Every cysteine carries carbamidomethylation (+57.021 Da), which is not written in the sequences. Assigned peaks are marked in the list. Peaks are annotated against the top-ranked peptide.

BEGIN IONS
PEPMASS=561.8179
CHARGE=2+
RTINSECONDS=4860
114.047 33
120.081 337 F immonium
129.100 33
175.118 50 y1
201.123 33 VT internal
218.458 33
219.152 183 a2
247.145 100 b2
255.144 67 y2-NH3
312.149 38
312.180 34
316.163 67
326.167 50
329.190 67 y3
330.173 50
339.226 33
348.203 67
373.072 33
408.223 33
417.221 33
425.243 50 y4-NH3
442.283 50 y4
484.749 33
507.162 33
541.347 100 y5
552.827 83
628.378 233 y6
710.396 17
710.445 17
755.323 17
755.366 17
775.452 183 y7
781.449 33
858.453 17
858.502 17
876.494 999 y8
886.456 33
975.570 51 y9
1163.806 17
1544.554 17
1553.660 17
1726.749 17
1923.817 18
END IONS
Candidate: FVTFSVIGPR (prob. 0.99)
Modifications: none
Theoretical neutral mass: 1121.6233 Da
Bond coverage: 8 of 9
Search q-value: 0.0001

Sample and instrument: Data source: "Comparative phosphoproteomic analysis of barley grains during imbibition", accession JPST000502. Sample conditions: organism: Hordeum vulgare; strain: Golden Promise; material: embryo; extract: phosphopeptide enrichment (HAMMOC, titania). Protease for the digest: trypsin. Measurements were performed with TripleTOF 5600 as the instrument.